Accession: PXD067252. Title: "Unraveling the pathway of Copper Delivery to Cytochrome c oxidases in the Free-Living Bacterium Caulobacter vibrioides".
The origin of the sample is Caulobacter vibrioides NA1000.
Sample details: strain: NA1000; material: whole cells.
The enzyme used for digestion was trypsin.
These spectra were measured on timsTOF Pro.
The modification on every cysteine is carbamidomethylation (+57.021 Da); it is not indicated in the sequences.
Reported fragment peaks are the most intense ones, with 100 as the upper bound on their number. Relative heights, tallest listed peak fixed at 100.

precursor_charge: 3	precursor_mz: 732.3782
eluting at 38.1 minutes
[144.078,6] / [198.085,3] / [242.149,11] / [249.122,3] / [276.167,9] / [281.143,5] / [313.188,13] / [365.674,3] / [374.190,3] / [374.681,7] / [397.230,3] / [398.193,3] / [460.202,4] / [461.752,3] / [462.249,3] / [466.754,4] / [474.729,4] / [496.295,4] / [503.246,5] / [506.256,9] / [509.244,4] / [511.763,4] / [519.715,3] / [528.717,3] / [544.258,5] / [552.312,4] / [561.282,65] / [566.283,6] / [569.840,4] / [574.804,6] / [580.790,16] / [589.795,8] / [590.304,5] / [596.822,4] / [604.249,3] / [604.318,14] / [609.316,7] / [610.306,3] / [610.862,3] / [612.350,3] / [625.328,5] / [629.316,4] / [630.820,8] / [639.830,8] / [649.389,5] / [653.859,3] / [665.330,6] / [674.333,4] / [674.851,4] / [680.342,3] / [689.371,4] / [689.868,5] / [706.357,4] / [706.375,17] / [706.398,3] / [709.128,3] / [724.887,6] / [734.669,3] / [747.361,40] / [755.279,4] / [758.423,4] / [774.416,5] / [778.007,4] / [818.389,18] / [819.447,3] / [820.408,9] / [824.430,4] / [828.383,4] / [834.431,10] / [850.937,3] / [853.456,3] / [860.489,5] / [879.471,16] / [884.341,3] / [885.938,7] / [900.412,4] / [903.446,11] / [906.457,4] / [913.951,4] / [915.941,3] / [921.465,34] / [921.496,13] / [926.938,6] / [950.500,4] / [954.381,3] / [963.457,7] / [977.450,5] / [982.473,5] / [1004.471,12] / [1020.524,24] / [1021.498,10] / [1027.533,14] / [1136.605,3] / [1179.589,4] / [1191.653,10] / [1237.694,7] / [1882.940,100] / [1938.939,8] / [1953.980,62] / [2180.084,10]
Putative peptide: AAVAPVRPAQTEWAWPGMTR
Reliability: fairly high
Competing matches: none close
Molecular formula: C99H151N29O26S
Theoretical neutral mass: 2194.1106 Da
Explained intensity: 42%
Cleavages seen: 7 of 19
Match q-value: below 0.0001
Source protein: Uncharacterized protein (CCNA_00897, A0A0H3C830)
Neutral mass: 2194.113 Da
Residues whose order the peaks leave open: A1-V3, P5-E12, P16-M18, T19-R20
Labelled peaks: 1882.940 [y16], 561.282 [y5], 1953.980 [y17], 747.361 [y6], 818.389 [y7], 313.188 [b4], 1004.471 [y8], 242.149 [b3], 1191.653 [b12], 276.167 [y2], 724.887 [b14^2+], 544.258 [y5-NH3], 689.868 [b13^2+ isotope], 281.143 [y5^2+], 689.371 [b13^2+], 365.674 [y6-NH3^2+], 374.190 [y6^2+]
Probable co-eluting peptide: QIKQEFFEQVSQSITETR (3+), giving 506.256 [y4], 706.375 [y6], 774.416 [b6], 834.431 [y7], 921.465 [y8]